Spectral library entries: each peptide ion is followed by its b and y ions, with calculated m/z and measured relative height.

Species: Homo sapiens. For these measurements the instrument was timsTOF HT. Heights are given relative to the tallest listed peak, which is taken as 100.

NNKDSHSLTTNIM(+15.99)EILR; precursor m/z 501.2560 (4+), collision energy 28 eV
```
288.203 [47] y2
357.188 [34] b3
401.287 [57] y3
448.715 [78] b8++
499.239 [41] b9++
530.330 [100] y4
606.784 [45] b11++
610.339 [77] y10++
677.365 [58] y5
783.338 [34] b7
896.422 [30] b8
1212.560 [24] b11
```

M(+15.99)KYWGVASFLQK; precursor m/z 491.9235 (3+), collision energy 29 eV
```
388.255 [81] y3
622.356 [47] y5
682.302 [100] b5
693.393 [61] y6
781.370 [34] b6
849.483 [76] y8
```

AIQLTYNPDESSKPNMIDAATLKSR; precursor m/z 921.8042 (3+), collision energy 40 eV
```
313.187 [24] b3
373.730 [51] y7++
390.246 [15] y3
426.271 [25] b4
431.243 [57] y8++
527.319 [28] b5
604.378 [18] y5
658.853 [33] y12++
675.415 [21] y6
690.382 [18] b6
746.452 [22] y7
766.417 [22] y14++
804.425 [43] b7
809.933 [13] y15++
861.479 [18] y8
874.454 [22] y16++
895.425 [18] b16++
931.967 [34] y17++
974.563 [11] y9
980.494 [46] y18++
1037.515 [32] y19++
1119.047 [100] y20++
1169.571 [72] y21++
1226.113 [38] y22++
1290.142 [13] y23++
1316.699 [26] y12
1319.611 [26] b12
```

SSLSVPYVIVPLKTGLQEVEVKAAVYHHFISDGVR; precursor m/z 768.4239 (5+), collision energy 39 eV
```
288.155 [40] b3
331.209 [35] y3
375.187 [33] b4
465.743 [53] y8++
474.256 [48] b5
533.268 [27] y5
534.273 [38] y9++
615.804 [40] y10++
646.352 [54] y6
700.857 [40] y12++
736.376 [51] y13++
793.420 [55] y7
800.423 [48] y14++
849.957 [27] y15++
914.479 [55] y16++
930.479 [45] y8
964.013 [31] y17++
1028.534 [46] y18++
1067.538 [47] y9
1092.563 [30] y19++
1149.105 [45] y20++
1177.616 [20] y21++
1184.180 [33] b22++
1228.140 [100] y22++
1230.601 [27] y10
1292.188 [35] y23++
1397.256 [32] y25++
1400.707 [20] y12
1471.744 [28] y13
```

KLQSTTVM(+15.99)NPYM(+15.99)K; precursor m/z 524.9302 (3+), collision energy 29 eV
```
229.109 [48] y3++
294.148 [33] y2
370.245 [53] b3
408.175 [100] y6++
457.212 [57] y3
554.264 [78] y4
558.325 [82] b5
659.372 [47] b6
668.307 [76] y5
758.441 [56] b7
815.343 [32] y6
1015.459 [57] y8
1019.519 [38] b9
```

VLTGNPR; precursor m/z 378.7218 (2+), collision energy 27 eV
```
272.172 [6] y2
386.215 [5] y3
443.236 [10] y4
544.284 [100] y5
657.368 [34] y6
```

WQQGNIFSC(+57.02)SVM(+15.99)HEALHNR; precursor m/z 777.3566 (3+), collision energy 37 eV
```
289.162 [68] y2
315.145 [53] b2
426.221 [53] y3
438.725 [72] y7++
443.204 [70] b3
539.305 [38] y4
610.342 [32] y5
685.309 [51] y11++
728.825 [76] y12++
802.359 [64] y13++
858.901 [47] y14++
915.922 [61] y15++
944.433 [100] y16++
961.453 [28] b8
1008.462 [64] y17++
1023.479 [41] y8
1209.579 [49] y10
```

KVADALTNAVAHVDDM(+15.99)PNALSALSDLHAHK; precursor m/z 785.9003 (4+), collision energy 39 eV
```
284.172 [12] y2
299.208 [16] b3
303.180 [27] y5++
355.209 [40] y3
360.693 [27] y6++
404.209 [23] y7++
407.227 [18] b8++
414.235 [30] b4
442.745 [15] b9++
460.751 [20] y8++
485.272 [30] b5
492.268 [38] y4
492.280 [34] b10++
496.270 [30] y9++
527.798 [36] b11++
539.786 [36] y10++
596.328 [27] y11++
598.356 [40] b6
605.352 [14] y5
631.846 [23] y12++
645.862 [17] b13++
699.404 [11] b7
703.375 [24] b14++
720.379 [59] y6
737.394 [18] y14++
760.889 [54] b15++
807.411 [100] y7
810.912 [20] y15++
813.446 [9] b8
834.406 [49] b16++
882.933 [20] b17++
884.484 [17] b9
920.495 [53] y8
925.939 [15] y17++
939.954 [44] b18++
975.473 [31] y18++
983.552 [22] b10
991.532 [47] y9
1032.015 [28] b20++
1044.002 [16] y19++
1054.589 [31] b11
1075.531 [17] b21++
1078.564 [96] y10
1079.521 [24] y20++
1111.050 [16] b22++
1129.055 [15] y21++
1191.648 [30] y11
1221.595 [11] y23++
1262.685 [23] y12
1268.621 [14] b25++
1272.119 [16] y24++
1290.716 [11] b13
1325.163 [15] b26++
1328.661 [18] y25++
1405.743 [26] b14
```

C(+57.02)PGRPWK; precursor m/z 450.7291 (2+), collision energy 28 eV
```
430.245 [32] y3
471.213 [46] b4
568.266 [46] b5
586.346 [70] y4
643.367 [100] y5
740.420 [68] y6
```

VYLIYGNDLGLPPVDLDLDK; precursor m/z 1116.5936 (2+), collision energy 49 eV
```
263.139 [74] b2
376.223 [59] b3
489.307 [64] b4
490.251 [62] y4
603.335 [68] y5
652.370 [59] b5
709.392 [38] b6
718.362 [53] y6
914.483 [33] y8
938.462 [78] b8
1011.536 [80] y9
1051.546 [100] b9
1108.567 [53] b10
1181.641 [46] y11
1221.651 [46] b11
1294.725 [54] y12
1523.795 [48] y14
```

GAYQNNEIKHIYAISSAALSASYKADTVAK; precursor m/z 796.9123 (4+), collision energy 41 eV
```
292.129 [31] b3
418.266 [50] y4
420.188 [43] b4
491.764 [40] y9++
527.282 [42] y10++
570.798 [32] y11++
578.281 [47] b10++
604.330 [57] y6
627.340 [50] y12++
634.823 [48] b11++
662.859 [35] y13++
698.378 [25] y14++
716.354 [48] b12++
732.425 [36] y7
741.894 [31] y15++
751.873 [18] b13++
777.316 [23] b7
785.410 [100] y16++
808.415 [45] b14++
841.952 [41] y17++
877.470 [57] y18++
890.400 [17] b8
895.447 [30] b16++
895.488 [41] y8
930.966 [20] b17++
959.002 [94] y19++
966.484 [62] b18++
982.520 [58] y9
1015.544 [50] y20++
1018.495 [22] b9
1023.026 [40] b19++
1053.557 [40] y10
1066.542 [22] b20++
1084.073 [27] y21++
1140.589 [30] y11
1145.577 [51] b22++
1155.554 [43] b10
1253.674 [23] y12
1324.711 [17] y13
1395.748 [39] y14
1482.780 [39] y15
```